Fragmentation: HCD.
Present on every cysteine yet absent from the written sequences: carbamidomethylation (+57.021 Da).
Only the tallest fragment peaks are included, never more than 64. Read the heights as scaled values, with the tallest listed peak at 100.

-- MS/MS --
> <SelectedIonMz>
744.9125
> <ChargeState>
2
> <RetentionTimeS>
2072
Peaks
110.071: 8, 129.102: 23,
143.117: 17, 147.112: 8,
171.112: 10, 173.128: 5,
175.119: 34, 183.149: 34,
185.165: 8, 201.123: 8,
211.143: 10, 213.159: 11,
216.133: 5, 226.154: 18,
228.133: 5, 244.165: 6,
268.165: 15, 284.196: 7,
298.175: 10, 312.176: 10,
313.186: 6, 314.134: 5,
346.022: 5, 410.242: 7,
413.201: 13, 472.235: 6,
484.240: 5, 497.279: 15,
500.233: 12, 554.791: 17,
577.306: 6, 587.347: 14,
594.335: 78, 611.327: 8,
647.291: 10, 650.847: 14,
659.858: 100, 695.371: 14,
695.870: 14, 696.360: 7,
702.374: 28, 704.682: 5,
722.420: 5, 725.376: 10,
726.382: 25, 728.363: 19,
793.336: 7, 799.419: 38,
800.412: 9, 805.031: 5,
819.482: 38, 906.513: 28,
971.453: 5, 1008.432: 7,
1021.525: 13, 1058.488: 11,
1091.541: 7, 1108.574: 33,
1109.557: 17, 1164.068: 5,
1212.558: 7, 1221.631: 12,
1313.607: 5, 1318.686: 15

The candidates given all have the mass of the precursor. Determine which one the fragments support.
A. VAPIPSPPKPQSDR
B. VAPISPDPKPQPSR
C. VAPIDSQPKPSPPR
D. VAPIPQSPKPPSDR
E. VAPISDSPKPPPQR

It's E: VAPISDSPKPPPQR. Compare the matched b and y ions: 9 for A, 10 for B, 11 for C, 9 for D and 16 for E.

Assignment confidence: 99%
Annotation: 143.117 -> a2+, 171.112 -> b2+, 173.128 -> internal IS-CO, 175.119 -> y1+, 183.149 -> internal PI-CO, 201.123 -> internal IS, 211.143 -> internal PI, 226.154 -> internal PK, 268.165 -> b3+, 298.175 -> internal PIS, 313.186 -> internal SPK, 410.242 -> y7++, 413.201 -> internal PISD, 497.279 -> y4+, 500.233 -> internal PISDS, 554.791 -> y10++, 577.306 -> y5-NH3+, 594.335 -> y5+, 611.327 -> y11++, 650.847 -> y12-H2O++, 659.858 -> y12++, 695.371 -> y13++, 695.870 -> y13++ isotope, 722.420 -> y6+, 819.482 -> y7+, 906.513 -> y8+, 1021.525 -> y9+, 1091.541 -> y10-NH3+, 1108.574 -> y10+, 1318.686 -> y12+